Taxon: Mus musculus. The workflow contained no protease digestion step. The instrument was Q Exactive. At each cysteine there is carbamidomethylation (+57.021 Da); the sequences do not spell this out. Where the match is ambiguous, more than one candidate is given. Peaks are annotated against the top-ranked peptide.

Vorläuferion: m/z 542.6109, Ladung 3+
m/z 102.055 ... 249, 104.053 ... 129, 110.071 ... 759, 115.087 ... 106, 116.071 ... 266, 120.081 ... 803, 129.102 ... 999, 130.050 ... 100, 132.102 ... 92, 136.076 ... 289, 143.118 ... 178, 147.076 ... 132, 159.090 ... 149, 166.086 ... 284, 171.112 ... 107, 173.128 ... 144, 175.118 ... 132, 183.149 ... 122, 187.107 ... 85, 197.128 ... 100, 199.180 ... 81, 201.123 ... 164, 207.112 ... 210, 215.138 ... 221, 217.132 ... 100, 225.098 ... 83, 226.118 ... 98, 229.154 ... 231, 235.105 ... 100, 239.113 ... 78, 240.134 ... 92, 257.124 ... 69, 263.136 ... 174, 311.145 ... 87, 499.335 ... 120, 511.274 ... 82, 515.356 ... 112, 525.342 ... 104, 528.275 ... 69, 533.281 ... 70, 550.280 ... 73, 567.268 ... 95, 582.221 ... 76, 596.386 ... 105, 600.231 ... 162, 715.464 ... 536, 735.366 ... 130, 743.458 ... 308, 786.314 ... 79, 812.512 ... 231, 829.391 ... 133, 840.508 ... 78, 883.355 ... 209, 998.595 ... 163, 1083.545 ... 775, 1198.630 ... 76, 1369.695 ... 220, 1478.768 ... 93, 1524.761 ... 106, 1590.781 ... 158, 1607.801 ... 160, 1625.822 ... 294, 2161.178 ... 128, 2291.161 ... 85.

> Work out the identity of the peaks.
* 102.055 = y1-18
* 110.071 = immonium H
* 120.081 = immonium F
* 159.090 = immonium W
* 239.113 = y2-18
* 257.124 = y2
* 499.335 = b4
* 582.221 = y6-18
* 596.386 = b5
* 600.231 = y6
* 715.464 = a6
* 743.458 = b6
* 786.314 = y7
* 812.512 = a7
* 840.508 = b7
* 1198.630 = b10
* 1369.695 = b12
* 1625.822 = precursor

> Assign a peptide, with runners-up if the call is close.
IRTKPFPWGDGNHT
Confidence: 98%